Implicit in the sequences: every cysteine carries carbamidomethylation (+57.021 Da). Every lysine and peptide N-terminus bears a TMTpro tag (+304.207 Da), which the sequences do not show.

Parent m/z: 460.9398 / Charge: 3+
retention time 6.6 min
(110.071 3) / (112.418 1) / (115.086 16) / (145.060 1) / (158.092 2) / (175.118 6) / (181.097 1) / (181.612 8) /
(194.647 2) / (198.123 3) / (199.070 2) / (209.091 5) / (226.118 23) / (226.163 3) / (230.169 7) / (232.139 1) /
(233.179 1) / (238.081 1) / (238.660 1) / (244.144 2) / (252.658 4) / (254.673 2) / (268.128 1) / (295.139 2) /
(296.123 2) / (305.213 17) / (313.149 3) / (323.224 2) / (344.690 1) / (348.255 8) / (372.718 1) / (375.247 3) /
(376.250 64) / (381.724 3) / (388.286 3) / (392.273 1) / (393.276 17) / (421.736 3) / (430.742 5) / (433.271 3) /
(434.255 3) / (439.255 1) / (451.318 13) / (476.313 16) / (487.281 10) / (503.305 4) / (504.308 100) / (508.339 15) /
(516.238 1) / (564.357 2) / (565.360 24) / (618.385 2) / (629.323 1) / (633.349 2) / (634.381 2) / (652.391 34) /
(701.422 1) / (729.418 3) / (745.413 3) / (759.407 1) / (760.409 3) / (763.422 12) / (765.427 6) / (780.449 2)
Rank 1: AQPQSGGK
Est. probability: 99%
Modified residues: only the fixed ones; Molecular formula: C47[13C]14H103N13[15N]4O18; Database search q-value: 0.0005; Taxon: Homo sapiens; Neutral mass: 1379.798 Da; Order not fixed by the main ion series: none
What each peak is: [(451.318, "y1"), (226.163, "y1 2+"), (508.339, "y2"), (254.673, "y2 2+"), (565.360, "y3"), (652.391, "y4"), (780.449, "y5"), (439.255, "y6 2+"), (376.250, "b1"), (504.308, "b2"), (729.418, "b4"), (634.381, "y4-H2O"), (763.422, "y5-NH3"), (381.724, "y5-H2O 2+"), (430.742, "y6-NH3 2+"), (487.281, "b2-NH3"), (348.255, "a1"), (476.313, "a2"), (701.422, "a4"), (145.060, "int(SG)"), (198.123, "int(QP-CO)"), (226.118, "int(QP)"), (295.139, "int(PQS-H2O)"), (313.149, "int(PQS)"), (305.213, "cleaved tag")]

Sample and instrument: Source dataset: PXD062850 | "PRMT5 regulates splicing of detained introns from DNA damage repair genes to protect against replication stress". Organism of origin: Homo sapiens. Experimental condition: material: Merkel cell carcinoma cells. The digestion used trypsin. Note that the data were acquired on Orbitrap Eclipse with HCD fragmentation.